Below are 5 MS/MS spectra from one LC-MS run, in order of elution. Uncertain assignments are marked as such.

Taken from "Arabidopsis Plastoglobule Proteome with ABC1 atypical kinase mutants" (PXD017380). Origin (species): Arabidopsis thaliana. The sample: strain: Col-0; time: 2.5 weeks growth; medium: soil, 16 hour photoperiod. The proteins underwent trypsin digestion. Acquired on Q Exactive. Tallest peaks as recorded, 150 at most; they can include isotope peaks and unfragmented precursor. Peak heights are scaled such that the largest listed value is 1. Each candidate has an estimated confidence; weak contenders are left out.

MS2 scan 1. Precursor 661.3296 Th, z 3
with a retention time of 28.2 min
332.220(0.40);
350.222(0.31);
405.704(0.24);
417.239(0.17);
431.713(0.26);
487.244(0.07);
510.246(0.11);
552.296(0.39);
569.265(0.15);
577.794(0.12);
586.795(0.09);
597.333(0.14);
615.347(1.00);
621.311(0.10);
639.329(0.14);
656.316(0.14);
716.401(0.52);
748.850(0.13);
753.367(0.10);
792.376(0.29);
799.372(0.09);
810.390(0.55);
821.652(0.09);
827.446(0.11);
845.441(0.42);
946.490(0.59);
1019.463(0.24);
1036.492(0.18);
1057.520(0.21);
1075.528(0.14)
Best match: HVLW[Oxidation]SNGPETETPTVGNK, probability 0.70; something else, probability 0.30
Identified fragments:
615.347 → y6
946.490 → y9
810.390 → b7
716.401 → y7
845.441 → y8
552.296 → b4
350.222 → b3
792.376 → b7-H2O
1019.463 → b9-NH3
405.704 → b7++
1057.520 → y10-H2O
1036.492 → b9
417.239 → y4
569.265 → b10++
639.329 → b5
597.333 → y6-H2O
1075.528 → y10
577.794 → y11-H2O++
827.446 → y8-H2O
753.367 → b6
621.311 → b5-H2O
586.795 → y11++

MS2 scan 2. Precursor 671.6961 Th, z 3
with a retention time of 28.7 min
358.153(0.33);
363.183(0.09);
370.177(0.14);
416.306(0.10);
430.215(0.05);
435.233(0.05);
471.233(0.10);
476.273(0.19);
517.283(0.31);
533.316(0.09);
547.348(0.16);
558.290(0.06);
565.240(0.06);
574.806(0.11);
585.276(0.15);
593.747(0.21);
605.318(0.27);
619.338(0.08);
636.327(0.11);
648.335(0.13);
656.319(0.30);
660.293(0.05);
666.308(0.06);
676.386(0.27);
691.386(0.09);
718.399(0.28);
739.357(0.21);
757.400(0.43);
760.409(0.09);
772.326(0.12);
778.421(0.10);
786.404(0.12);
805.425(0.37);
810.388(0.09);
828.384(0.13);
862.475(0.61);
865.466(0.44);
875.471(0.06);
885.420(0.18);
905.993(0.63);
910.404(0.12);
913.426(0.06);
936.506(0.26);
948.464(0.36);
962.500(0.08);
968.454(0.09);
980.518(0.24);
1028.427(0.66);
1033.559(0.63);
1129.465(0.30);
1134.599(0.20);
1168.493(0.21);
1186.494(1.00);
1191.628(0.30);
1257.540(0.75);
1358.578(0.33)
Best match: TTSPIHK[Carbamidomethyl]SAPAFIELDTK, probability 0.40; TTSPIH[Carbamidomethyl]KSAPAFIELDTK, probability 0.35; something else, probability 0.25
Too few site-determining ions to place the modification firmly.
Identified fragments (top candidate):
905.993 → y16++
1033.559 → y9
862.475 → y15++
865.466 → y7
757.400 → y13++
805.425 → b7-NH3
517.283 → y9++
1191.628 → y11
718.399 → y6
605.318 → y5
936.506 → y8
980.518 → b9
476.273 → y4
574.806 → b11++
691.386 → internal-PIHK[Carbamidomethyl]SA
962.500 → b9-H2O
558.290 → internal-PAFIE
435.233 → internal-SPIH

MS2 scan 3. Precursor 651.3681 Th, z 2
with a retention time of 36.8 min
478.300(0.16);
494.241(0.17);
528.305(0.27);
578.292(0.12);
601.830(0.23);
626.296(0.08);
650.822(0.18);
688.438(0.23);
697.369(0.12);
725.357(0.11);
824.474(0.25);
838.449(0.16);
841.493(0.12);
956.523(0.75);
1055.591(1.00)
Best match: VFVDH[Oxidation]PIFLAK, probability 0.75; something else, probability 0.25
Identified fragments:
1055.591 → y9
956.523 → y8
528.305 → y9++
824.474 → y7-NH3
688.438 → y6
601.830 → y10++
478.300 → y4
841.493 → y7

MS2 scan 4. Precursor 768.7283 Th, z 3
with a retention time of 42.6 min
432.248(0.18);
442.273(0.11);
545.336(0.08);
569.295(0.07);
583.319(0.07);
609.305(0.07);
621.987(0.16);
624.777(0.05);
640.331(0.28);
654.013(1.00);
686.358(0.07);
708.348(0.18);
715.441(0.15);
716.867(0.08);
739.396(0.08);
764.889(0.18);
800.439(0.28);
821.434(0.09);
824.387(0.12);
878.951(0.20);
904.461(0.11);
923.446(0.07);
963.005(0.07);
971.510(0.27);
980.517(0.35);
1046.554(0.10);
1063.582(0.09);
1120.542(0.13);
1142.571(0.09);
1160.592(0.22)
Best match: VNMPPGAFIAENPQVVALLDGK and an aluminium ion in place of three protons (+23.958 Da), position not fixed by the fragments, probability 0.40; something else, probability 0.60
Identified fragments:
654.013 → y19+++
980.517 → y19++
640.331 → y6
971.510 → y19-H2O++
1160.592 → y11-NH3
1046.554 → y10-NH3
1063.582 → y10
739.396 → y7
569.295 → y5

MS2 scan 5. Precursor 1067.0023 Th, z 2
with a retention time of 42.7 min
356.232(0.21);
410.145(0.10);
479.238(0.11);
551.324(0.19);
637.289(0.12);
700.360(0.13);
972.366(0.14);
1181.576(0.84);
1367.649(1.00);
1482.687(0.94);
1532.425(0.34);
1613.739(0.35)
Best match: ILEYMDWGDDETLGTFVK picked at isotope +1, probability 0.90
Mods: none
Matched intensity: 76%
Backbone bonds with an ion: 5 of 17
Identified fragments:
1367.649 → y12
1482.687 → y13
1181.576 → y11
1613.739 → y14
551.324 → y5
410.145 → internal-YMD